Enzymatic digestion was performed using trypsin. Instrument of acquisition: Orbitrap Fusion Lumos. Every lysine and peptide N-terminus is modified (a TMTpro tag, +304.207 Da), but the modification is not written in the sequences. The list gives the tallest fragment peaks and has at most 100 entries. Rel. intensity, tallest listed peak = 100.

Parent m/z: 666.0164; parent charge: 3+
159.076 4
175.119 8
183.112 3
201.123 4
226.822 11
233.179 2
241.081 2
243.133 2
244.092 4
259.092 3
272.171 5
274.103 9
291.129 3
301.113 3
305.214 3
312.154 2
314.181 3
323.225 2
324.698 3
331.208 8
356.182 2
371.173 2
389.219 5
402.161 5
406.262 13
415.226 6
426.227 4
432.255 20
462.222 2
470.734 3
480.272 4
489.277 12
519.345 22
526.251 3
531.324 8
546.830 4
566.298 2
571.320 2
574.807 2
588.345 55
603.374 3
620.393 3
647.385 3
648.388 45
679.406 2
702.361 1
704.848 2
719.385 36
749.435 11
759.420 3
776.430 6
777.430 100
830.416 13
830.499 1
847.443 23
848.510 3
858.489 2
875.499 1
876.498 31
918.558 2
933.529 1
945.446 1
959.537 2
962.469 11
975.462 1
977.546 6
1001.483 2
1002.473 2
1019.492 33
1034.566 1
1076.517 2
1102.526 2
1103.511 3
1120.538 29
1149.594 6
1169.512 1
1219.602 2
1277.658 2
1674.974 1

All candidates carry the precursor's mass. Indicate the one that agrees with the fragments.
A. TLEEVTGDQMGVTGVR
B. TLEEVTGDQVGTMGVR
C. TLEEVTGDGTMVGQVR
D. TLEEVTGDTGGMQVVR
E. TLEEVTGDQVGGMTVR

TLEEVTGDQMGVTGVR, labeled A. Matched b and y fragment ions: 20 for A, 17 for B, 14 for C, 14 for D and 16 for E.

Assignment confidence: confident
Matched peaks: y(1)+ (175.119), y(3)+ (331.208), y(4)+ (432.255), y(5)+ (531.324), y(6)+ (588.345), y(7)+ (719.385), y(8)+ (847.443), y(9)+ (962.469), y(10)+ (1019.492), y(11)+ (1120.538), y(12)+ (1219.602), b(1)+ (406.262), b(2)+ (519.345), b(3)+ (648.388), b(4)+ (777.430), b(5)+ (876.498), b(6)+ (977.546), b(7)+ (1034.566), b(8)+ (1149.594), b(9)+ (1277.658), y(3)-NH3+ (314.181), y(4)-NH3+ (415.226), y(6)-NH3+ (571.320), y(7)-NH3+ (702.361), y(8)-NH3+ (830.416), y(9)-NH3+ (945.446), y(10)-H2O+ (1001.483), y(10)-NH3+ (1002.473), y(11)-H2O+ (1102.526), y(11)-NH3+ (1103.511), b(4)-H2O+ (759.420), b(5)-H2O+ (858.489), b(6)-H2O+ (959.537), a(3)+ (620.393), a(4)+ (749.435), TG internal (159.076), VT-H2O internal (183.112), VT internal (201.123), EE-H2O internal (241.081), LE internal (243.133), DQ internal (244.092), EE internal (259.092), TGD internal (274.103), GDQ internal (301.113), TGDQ internal (402.161), intact tag (305.214)